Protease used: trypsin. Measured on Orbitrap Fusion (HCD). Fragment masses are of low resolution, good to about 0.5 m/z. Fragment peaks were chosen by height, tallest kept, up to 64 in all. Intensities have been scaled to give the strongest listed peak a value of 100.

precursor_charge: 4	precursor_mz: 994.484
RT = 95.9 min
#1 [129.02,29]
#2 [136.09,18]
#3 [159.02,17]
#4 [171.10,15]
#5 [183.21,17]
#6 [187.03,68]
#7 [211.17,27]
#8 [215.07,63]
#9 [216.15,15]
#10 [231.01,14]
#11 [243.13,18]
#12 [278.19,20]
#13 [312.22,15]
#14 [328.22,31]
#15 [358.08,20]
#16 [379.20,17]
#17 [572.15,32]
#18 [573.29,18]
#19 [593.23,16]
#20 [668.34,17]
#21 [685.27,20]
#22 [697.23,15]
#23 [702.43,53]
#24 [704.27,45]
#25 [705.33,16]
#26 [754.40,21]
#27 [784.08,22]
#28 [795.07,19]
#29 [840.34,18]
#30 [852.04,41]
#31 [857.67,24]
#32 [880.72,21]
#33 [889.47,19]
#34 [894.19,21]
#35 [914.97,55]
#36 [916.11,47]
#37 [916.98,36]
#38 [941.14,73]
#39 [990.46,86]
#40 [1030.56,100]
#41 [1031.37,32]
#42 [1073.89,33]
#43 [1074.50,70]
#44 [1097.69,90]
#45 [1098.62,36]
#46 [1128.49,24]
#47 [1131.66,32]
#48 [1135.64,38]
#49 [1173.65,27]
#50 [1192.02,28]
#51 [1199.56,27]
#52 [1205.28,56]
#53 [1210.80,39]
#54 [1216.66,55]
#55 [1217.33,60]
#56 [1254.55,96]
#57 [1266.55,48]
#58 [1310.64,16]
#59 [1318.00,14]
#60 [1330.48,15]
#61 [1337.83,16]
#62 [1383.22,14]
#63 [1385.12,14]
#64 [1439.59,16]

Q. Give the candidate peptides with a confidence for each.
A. DVLEDIPRWEGKQFDSPMPSPFHGGSFTLPLDTMK (very high, 99%)

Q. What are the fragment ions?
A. 129.02 [y(1)-H2O] | 159.02 [imm(W)] | 187.03 [a(2)] | 215.07 [b(2)] | 278.19 [y(2)] | 328.22 [b(3)] | 379.20 [y(3)] | 572.15 [b(5)] | 685.27 [b(6)] | 702.43 [y(13)^2] | 704.27 [y(6)] | 705.33 [y(6) 13C] | 754.40 [a(7)] | 784.08 [b(13)^2] | 857.67 [b(14)^2] | 914.97 [b(15)^2] | 1030.56 [y(19)^2] | 1074.50 [y(20)^2] | 1097.69 [y(29)^3] | 1131.66 [y(21)^2] | 1173.65 [y(31)^3] | 1199.56 [b(32)^3] | 1205.28 [y(22)^2] | 1216.66 [y(32)^3] | 1254.55 [y(33)^3] | 1266.55 [y(12)] | 1310.64 [b(11)]

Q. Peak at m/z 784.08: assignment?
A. m/z 784.08 is labelled b(13)^2, which refers to the first 13 residues (DVLEDIPRWEGKQ), charge 2+.

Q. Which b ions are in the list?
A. b2, b3, b5, b6, b11, b13, b14, b15 and b32.